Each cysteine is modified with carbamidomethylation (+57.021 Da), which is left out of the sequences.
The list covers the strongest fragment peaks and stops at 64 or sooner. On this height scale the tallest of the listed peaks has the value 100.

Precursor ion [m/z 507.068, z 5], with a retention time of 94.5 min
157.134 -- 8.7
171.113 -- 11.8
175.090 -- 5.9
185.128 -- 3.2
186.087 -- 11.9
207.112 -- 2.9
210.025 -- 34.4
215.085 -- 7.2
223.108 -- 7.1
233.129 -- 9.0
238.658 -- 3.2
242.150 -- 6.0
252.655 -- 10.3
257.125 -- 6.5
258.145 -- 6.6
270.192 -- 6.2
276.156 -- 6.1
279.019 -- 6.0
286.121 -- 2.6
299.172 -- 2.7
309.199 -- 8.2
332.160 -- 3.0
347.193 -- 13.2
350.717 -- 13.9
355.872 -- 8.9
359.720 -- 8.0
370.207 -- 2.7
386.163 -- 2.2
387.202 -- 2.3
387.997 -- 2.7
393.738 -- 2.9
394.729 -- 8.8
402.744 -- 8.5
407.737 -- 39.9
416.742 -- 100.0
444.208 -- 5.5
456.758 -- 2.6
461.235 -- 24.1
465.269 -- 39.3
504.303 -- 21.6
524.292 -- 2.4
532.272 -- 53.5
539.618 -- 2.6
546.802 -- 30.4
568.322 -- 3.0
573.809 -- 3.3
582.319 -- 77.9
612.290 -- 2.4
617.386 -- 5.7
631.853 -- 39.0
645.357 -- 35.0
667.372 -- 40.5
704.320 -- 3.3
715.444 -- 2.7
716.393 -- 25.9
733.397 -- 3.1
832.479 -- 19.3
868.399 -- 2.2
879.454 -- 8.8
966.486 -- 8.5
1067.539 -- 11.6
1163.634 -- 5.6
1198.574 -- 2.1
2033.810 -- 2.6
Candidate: RLPHLTNPYAVAMTSYALANAEK (99%)
Formula: C113H179N31O33S
Intensity explained: 84%
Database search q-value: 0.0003
Annotated peaks: 157.134: internal-AL-CO, 171.113: internal-AV, 185.128: internal-AL, 186.087: internal-AN, 242.150: internal-AVA, 252.655: b4^2, 257.125: internal-ANA, 258.145: y2-H2O, 270.192: b2, 276.156: y2, 299.172: internal-LAN, 309.199: b5^2, 332.160: internal-PYA, 347.193: y3, 350.717: b6-H2O^2, 359.720: b6^2, 370.207: internal-ALAN, 407.737: b7-H2O^2, 416.742: b7^2, 444.208: y4-NH3, 456.758: b8-NH3^2, 461.235: y4, 465.269: b8^2, 504.303: b4, 532.272: y5, 546.802: b9^2, 573.809: b10-NH3^2, 582.319: b10^2, 617.386: b5, 631.853: b11^2, 645.357: y6, 667.372: b12^2, 716.393: y7, 832.479: b7, 879.454: y8, 966.486: y9, 1067.539: y10, 1163.634: b10, 1198.574: y11

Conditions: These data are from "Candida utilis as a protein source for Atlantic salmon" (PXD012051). Taxon: Salmo salar. The sample: material: blood plasma. Protease used: trypsin. Source instrument: Q Exactive.